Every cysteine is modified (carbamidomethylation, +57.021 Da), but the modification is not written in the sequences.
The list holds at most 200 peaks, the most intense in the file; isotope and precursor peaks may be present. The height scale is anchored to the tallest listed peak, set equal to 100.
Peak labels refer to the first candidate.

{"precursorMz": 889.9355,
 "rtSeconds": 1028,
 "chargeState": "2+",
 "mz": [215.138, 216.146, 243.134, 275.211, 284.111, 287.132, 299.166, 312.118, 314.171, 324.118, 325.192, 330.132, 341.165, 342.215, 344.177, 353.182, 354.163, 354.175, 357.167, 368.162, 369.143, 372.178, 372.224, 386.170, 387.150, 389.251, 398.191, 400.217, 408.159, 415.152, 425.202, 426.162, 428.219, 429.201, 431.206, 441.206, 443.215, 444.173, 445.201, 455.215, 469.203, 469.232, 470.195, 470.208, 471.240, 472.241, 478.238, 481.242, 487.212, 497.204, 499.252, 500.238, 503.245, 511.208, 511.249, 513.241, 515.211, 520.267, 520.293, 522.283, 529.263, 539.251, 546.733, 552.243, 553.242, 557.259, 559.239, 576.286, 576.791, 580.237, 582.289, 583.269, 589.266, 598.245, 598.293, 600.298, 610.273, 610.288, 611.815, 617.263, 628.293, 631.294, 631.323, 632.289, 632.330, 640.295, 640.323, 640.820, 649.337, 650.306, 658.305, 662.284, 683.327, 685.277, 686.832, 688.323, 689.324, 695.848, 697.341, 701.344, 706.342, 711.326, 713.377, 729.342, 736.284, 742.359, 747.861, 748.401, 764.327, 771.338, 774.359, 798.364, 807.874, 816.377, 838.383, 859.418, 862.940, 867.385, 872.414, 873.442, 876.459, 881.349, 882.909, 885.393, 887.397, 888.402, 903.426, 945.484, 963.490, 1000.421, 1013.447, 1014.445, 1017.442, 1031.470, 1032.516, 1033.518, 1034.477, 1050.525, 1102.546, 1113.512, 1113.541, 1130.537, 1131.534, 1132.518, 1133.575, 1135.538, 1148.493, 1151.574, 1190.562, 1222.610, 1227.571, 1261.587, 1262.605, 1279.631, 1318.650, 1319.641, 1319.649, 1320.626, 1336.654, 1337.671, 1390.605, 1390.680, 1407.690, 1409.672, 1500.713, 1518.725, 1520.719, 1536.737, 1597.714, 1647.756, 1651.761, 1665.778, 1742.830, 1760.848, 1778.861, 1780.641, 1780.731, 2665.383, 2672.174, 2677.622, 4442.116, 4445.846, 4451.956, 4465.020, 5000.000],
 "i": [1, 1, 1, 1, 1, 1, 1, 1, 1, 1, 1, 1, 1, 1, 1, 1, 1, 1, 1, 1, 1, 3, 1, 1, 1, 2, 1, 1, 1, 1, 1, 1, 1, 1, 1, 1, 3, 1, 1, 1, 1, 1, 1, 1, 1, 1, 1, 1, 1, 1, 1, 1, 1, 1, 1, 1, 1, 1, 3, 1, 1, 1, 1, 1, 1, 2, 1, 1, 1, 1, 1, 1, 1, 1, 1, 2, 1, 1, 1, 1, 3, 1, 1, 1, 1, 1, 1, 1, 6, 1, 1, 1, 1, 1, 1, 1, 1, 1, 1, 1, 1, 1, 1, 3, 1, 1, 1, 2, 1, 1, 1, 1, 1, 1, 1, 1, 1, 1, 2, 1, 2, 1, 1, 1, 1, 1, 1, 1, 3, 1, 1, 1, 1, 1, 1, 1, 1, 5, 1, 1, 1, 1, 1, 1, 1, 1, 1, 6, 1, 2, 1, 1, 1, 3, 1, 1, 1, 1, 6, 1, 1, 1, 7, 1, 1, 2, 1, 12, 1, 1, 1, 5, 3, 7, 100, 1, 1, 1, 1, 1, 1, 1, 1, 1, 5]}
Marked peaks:
- parent, 1778.861
- y15, 1536.737
- y14, 1407.690
- y13, 1336.654
- y10, 1151.574
- y5, 649.337
- y9, 1050.525
- y16, 1665.778
- b3, 372.178
- b7, 628.293
- y4, 520.293
- b4, 443.215
- y12, 1279.631
- b8, 729.342
- y8, 963.490
- y11, 1222.610
- y15-H2O, 1518.725
- a7, 600.298
- y7, 876.459
- b6, 557.259
- y6, 748.401
- y3, 389.251
- b2, 243.134
- b8-H2O, 711.326
- y16-H2O, 1647.756
- b11, 1031.470
- b9, 816.377
- b5, 500.238
- y12^2+i, 640.820
- y13-H2O, 1318.650
- y13-H2O+i, 1319.649
- y12^2, 640.323
- b7-H2O, 610.288
- b12, 1130.537
- internal EEA, 330.132
- b10-H2O, 885.393
- a8, 701.344
- y5-H2O, 631.323
- b6-H2O, 539.251
- y10^2, 576.286
- a5, 472.241
- b9-H2O, 798.364
- a6, 529.263
- a2, 215.138
- y9-H2O, 1032.516
- y5-H2O+i, 632.330
- internal EEA-H2O, 312.118
- y3-NH3, 372.224
- y9-H2O+i, 1033.518
- y2, 275.211
- b12-NH3, 1113.512
- internal EEAG, 387.150
- y8-H2O, 945.484
- b4-H2O, 425.202
- y12-NH3, 1262.605
- y10-H2O, 1133.575
- b3-H2O, 354.163
- b14, 1390.605
- y10^2+i, 576.791
- y14-NH3, 1390.680
- y11^2, 611.815
- b16-H2O^2, 807.874
- b11-H2O, 1013.447
- a3, 344.177
- b12+i, 1131.534
- a12, 1102.546
- b11-H2O+i, 1014.445
Matches:
1. LEEAGGATSSQVEMNKK	0.99
Mods: none
Molecular formula: C72H123N21O29S
Mass error: +2.7 ppm
Intensity explained: 80%
Order not fixed by the main ion series: none

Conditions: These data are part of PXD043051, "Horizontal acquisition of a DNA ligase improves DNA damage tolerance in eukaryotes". The biological source of the sample is Adineta vaga. Digestion was done with trypsin. The instrument was timsTOF Pro.